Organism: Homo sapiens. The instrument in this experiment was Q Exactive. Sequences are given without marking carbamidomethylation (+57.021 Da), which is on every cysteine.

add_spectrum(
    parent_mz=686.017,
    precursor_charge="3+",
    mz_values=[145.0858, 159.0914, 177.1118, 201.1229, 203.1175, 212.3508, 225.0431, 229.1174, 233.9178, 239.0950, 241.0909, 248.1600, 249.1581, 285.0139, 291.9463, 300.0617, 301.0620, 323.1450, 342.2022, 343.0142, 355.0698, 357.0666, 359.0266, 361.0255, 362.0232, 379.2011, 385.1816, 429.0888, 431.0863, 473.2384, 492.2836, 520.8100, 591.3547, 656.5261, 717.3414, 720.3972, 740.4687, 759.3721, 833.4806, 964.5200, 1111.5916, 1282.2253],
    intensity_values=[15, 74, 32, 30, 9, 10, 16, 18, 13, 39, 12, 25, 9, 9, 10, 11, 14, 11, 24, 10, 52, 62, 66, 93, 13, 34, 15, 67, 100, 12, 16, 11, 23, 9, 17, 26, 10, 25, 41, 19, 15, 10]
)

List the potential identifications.
DIKECLWFMLEVLMTK
Chance of being right: 0.99

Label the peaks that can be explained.
159.09 [imm(W)] | 201.12 [a2] | 229.12 [b2] | 248.16 [y2] | 342.20 [internal LEV] | 379.20 [y3] | 473.24 [internal MLEV] | 492.28 [y4] | 591.35 [y5] | 720.40 [y6] | 759.37 [b6] | 833.48 [y7] | 964.52 [y8] | 1111.59 [y9]

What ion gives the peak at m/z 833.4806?
m/z 833.4806: y7, the last 7 residues (LEVLMTK), charge 1+.

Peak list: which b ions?
b2 and b6.